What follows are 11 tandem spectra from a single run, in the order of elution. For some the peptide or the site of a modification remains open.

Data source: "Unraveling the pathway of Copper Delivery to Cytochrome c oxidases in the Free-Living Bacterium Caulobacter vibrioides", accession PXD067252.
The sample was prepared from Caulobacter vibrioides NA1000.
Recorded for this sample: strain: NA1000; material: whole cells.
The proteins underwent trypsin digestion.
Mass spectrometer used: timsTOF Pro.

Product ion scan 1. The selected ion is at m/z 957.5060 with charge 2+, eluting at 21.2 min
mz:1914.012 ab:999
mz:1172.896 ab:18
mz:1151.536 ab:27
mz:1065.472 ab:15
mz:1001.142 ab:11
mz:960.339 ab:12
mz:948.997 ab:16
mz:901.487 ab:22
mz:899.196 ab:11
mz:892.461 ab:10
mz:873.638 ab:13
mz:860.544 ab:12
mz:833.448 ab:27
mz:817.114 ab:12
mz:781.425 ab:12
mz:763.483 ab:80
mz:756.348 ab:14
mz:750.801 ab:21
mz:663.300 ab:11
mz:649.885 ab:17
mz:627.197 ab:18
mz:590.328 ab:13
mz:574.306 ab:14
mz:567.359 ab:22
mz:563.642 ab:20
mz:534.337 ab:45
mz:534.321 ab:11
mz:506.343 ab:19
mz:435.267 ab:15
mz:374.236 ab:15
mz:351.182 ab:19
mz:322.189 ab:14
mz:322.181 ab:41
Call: LHAIVTKPYGEDSEAKR
Conf.: 90%
Ions assigned: 590.328 y5; 1151.536 y10; 322.189 b3 +LHA; 435.267 b4 +I; 534.337 b5 +V; 763.483 b7 +TK; 860.544 b8 +P; 892.461 y16-NH3(2+); 506.343 a5; 948.997 p-NH3(2+); 1914.012 p

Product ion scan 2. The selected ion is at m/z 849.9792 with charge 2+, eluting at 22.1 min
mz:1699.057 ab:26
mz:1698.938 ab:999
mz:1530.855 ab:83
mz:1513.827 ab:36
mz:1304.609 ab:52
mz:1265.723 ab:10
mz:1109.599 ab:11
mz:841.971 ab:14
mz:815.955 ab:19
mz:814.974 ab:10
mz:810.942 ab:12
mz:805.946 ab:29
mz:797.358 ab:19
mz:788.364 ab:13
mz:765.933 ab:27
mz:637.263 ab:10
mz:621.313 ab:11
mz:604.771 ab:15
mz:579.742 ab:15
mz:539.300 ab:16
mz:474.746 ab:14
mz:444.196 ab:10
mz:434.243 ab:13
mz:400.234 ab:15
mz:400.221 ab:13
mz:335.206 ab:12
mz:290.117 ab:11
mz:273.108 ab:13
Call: APPPAPAGGAAIATRPQR
Conf.: 60%
Other candidates: other (40%)
Ions assigned: 400.234 y3 +PQR; 1265.723 y13; 1530.855 y16 +PPA; 765.933 y16(2+); 434.243 b5; 539.300 y4-NH3; 1513.827 y16-NH3; 805.946 y17-NH3(2+)

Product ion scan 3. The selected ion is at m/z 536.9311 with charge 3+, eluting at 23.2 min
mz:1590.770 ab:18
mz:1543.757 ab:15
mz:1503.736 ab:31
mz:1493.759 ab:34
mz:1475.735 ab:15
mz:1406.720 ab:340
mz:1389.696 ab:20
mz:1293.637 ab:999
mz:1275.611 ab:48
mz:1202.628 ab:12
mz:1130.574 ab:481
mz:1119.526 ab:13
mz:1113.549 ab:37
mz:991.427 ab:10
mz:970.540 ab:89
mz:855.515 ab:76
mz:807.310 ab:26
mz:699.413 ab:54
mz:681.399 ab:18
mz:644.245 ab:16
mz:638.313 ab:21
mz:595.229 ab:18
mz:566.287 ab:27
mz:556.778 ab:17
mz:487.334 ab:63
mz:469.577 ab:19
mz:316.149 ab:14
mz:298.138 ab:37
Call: DSLYC(cam)DRPDALKR
Conf.: 99%
Ions assigned: 487.334 y4; 699.413 y6 +PD; 855.515 y7 +R; 970.540 y8 +D; 1130.574 y9 +C(cam); 1293.637 y10 +Y; 1406.720 y11 +L; 469.577 y11(3+); 1493.759 y12 +S; 316.149 b3 +DSL; 681.399 y6-H2O; 1113.549 y9-NH3; 556.778 y9-H2O(2+); 638.313 y10-H2O(2+); 1389.696 y11-NH3; 1475.735 y12-H2O; 298.138 b3-H2O; 595.229 int. YC(cam)DR

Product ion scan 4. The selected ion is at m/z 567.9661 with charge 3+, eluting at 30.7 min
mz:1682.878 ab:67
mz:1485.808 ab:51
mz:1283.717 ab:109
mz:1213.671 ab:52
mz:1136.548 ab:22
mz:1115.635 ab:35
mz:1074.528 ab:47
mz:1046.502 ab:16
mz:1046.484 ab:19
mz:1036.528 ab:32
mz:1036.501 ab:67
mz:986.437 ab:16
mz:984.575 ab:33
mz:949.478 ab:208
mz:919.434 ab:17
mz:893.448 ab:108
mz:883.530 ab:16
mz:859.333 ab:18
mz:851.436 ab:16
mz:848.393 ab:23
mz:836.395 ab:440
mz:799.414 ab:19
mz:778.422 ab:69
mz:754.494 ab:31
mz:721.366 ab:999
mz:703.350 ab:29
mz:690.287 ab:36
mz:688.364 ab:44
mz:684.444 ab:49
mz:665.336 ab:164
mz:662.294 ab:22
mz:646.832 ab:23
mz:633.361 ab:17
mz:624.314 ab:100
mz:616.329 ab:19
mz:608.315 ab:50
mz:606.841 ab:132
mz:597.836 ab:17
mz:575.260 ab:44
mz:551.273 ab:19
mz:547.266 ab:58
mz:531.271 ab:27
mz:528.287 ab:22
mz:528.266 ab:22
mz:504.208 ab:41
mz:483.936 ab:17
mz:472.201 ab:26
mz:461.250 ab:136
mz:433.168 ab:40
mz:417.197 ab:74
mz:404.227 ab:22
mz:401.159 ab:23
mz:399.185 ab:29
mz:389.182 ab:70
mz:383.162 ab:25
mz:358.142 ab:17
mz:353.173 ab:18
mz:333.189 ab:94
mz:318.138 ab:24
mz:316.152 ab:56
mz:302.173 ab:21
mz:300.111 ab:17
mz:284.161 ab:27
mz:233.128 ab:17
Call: TDTTAPMTEALRPVAK
Conf.: 90%
Ions assigned: 754.494 y7; 883.530 y8 +E; 984.575 y9 +T; 1115.635 y10 +M; 606.841 y11(2+) +P; 1283.717 y12 +A; 1485.808 y14 +TT; 597.836 y11-H2O(2+); 633.361 y12-H2O(2+); 401.159 b4-H2O; 472.201 b5-H2O
Another precursor seems to contribute: GSVDLGGGFTAR (2+), giving 608.315 y6; 665.336 y7; 778.422 y8; 893.448 y9

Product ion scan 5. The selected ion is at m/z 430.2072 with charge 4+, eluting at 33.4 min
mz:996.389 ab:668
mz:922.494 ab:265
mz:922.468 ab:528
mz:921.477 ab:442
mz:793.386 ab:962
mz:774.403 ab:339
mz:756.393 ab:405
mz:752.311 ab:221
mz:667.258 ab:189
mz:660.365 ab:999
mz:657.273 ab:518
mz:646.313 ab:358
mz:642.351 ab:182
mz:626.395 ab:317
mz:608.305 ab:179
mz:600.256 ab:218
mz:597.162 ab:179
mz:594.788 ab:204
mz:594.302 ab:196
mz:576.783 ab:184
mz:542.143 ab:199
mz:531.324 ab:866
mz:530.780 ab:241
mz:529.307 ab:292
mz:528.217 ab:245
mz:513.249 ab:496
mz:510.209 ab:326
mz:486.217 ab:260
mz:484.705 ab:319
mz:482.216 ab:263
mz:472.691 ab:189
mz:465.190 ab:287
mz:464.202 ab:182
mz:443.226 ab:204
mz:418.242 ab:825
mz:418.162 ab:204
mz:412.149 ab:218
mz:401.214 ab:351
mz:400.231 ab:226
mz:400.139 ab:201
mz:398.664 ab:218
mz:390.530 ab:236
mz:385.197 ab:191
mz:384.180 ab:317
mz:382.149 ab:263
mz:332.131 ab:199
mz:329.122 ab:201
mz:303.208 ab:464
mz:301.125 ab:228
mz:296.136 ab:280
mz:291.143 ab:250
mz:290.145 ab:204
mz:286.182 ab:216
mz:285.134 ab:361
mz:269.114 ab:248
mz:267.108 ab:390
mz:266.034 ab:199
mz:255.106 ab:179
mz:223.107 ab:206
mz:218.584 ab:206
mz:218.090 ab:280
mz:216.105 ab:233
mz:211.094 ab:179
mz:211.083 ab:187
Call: WASWEHFNELDRK
Conf.: 99%
Ions assigned: 418.242 y3 +DRK; 531.324 y4 +L; 660.365 y5 +E; 774.403 y6 +N; 921.477 y7 +F; 594.302 y9(2+) +EH; 286.182 y2-NH3; 400.231 y3-H2O; 401.214 y3-NH3; 642.351 y5-H2O; 756.393 y6-H2O; 528.217 int. EHFN; 600.256 int. WEHF

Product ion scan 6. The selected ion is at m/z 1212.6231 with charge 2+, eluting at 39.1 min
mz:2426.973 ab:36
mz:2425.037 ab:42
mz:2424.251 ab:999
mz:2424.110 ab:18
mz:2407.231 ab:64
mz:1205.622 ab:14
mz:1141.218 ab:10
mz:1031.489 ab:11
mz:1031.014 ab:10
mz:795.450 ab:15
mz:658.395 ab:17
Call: NHLFAYGLDASGVVQGHPVALMK
Conf.: 60%
Other candidates: other (40%)
Ions assigned: 658.395 y6; 795.450 y7 +H; 1031.489 b9; 2424.251 p

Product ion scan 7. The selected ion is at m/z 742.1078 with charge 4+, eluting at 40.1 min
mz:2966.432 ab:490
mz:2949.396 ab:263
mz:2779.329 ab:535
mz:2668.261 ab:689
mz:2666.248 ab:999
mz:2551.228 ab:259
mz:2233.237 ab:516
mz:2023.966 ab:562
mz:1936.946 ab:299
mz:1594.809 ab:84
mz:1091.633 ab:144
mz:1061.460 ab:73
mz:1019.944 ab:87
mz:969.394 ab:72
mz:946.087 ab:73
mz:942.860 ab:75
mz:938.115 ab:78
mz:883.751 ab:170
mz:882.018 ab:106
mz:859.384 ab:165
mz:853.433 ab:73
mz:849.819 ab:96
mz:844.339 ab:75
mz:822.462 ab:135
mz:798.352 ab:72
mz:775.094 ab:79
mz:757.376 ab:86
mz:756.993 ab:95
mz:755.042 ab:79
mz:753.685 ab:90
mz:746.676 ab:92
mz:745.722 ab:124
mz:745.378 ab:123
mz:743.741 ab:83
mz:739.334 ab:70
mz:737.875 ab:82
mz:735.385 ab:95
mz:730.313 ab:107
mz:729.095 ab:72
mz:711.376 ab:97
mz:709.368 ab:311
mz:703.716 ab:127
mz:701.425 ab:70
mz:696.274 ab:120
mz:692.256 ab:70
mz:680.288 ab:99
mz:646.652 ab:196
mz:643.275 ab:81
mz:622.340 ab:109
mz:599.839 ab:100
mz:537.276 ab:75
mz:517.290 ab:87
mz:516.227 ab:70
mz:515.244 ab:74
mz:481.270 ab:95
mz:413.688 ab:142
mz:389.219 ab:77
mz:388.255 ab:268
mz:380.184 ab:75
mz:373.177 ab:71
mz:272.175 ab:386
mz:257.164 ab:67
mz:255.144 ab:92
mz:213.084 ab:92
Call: WIDYQHVSPDQEMEHIQQAIEIQK
Conf.: 90%
Ions assigned: 388.255 y3 +IQK; 701.425 y6 +AIE; 1936.946 y16; 2023.966 y17 +S; 2551.228 y21; 2666.248 y22 +D; 2779.329 y23 +I; 515.244 b8(2+); 272.175 a2

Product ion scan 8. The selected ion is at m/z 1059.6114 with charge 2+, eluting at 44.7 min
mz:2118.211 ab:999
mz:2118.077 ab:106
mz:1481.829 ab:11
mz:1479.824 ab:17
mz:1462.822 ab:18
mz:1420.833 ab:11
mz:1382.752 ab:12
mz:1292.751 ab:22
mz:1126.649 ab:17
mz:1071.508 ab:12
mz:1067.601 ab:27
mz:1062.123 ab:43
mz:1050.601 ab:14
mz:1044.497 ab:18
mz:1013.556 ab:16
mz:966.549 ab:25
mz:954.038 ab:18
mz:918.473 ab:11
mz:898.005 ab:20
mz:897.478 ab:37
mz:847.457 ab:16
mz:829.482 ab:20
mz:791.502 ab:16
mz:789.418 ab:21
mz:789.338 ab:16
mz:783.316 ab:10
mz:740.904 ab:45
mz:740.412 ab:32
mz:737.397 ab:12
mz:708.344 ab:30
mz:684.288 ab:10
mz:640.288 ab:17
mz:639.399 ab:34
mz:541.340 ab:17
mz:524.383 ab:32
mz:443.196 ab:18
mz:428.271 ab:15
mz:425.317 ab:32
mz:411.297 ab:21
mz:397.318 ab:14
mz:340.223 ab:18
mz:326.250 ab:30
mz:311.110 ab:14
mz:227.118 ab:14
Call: LVIVVDPMLATGHSAIAAIAR
Conf.: 90%
Ions assigned: 966.549 y10; 1067.601 y11 +T; 1382.752 y14 +MLA; 1479.824 y15 +P; 740.412 y15(2+); 847.457 y17(2+) +VD; 326.250 b3 +LVI; 425.317 b4 +V; 524.383 b5 +V; 639.399 b6 +D; 789.418 y16-NH3(2+); 397.318 a4; 1050.601 p-H2O(2+); 2118.211 p

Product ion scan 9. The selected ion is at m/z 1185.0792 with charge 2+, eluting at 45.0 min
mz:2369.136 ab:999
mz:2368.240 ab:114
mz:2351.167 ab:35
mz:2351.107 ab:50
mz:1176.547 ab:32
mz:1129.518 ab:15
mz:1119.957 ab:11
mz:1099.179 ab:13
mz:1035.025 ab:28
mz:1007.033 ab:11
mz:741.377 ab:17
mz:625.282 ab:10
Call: EGDIVNIDVTAIVDGWHGDTSR
Conf.: 60%
Other candidates: other (40%)
Ions assigned: 1129.518 y10; 741.377 b7; 1176.547 p-NH3(2+); 2369.136 p

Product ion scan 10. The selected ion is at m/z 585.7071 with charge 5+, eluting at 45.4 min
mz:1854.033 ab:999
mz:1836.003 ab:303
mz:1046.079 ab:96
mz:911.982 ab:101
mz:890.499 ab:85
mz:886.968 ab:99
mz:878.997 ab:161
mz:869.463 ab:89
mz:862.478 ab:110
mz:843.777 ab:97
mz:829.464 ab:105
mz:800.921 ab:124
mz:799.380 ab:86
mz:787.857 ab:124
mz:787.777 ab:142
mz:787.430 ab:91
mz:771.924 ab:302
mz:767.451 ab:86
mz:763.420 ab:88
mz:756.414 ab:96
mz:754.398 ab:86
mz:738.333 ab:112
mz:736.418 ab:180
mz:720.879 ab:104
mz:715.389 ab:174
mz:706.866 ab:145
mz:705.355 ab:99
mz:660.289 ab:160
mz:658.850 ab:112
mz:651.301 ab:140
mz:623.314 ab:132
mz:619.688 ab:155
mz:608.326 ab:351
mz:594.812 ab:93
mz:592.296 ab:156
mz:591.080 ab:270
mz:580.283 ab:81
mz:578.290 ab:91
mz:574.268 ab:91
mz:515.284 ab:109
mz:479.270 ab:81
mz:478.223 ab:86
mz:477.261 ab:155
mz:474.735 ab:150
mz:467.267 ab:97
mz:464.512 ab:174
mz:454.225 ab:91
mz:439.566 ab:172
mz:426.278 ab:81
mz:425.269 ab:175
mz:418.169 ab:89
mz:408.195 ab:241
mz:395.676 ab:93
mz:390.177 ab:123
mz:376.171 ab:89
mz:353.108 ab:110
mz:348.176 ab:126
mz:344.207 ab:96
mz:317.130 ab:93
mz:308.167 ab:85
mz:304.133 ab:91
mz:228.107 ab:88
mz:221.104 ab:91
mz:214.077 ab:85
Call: FSSGWGAAAHVPTILIENHSLKPHAQR
Conf.: 90%
Ions assigned: 608.326 y5; 736.418 y6 +K; 658.850 y11(2+); 439.566 y11(3+); 715.389 y12(2+) +I; 477.261 y12(3+); 771.924 y13(2+) +L; 878.997 y15(2+) +TI; 1854.033 y16 +P; 787.430 y22(3+); 869.463 b17(2+); 706.866 y12-NH3(2+); 763.420 y13-NH3(2+); 304.133 b3-H2O

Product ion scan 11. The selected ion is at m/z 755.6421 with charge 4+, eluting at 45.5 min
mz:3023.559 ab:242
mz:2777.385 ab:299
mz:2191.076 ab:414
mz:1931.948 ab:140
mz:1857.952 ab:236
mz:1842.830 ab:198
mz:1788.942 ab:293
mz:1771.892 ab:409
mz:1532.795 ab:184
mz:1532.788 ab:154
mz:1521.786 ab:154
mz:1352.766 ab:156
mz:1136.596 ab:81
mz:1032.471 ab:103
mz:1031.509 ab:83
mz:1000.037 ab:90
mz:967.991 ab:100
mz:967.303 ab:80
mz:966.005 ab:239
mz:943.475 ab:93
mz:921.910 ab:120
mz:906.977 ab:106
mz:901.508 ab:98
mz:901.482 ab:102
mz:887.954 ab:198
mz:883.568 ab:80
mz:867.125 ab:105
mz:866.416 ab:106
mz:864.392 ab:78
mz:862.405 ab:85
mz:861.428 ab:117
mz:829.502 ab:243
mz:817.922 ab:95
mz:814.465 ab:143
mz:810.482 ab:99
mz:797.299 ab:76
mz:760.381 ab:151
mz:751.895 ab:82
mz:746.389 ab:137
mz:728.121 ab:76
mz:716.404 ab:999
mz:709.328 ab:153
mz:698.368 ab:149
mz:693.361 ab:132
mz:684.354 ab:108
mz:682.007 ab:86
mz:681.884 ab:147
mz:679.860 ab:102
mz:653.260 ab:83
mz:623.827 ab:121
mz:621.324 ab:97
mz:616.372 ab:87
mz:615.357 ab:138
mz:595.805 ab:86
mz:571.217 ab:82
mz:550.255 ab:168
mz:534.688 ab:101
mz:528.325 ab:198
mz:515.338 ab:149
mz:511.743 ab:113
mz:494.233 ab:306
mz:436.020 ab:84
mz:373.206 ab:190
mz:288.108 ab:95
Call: IGDHATNIAEIIHFELTGEELTSQRPK
Conf.: 99%
Ions assigned: 528.325 y4; 615.357 y5 +S; 716.404 y6 +T; 829.502 y7 +L; 679.860 y12(2+); 817.922 y14(2+) +FE; 1771.892 y15 +H; 494.233 b5; 709.328 b7 +TN; 511.743 b10(2+) +IAE; 693.361 b13(2+) +IIH; 1532.788 b14 +F; 887.954 b16(2+) +EL; 1031.509 b19(2+) +TGE; 2191.076 b20 +E; 684.354 b13-H2O(2+); 1857.952 b17-H2O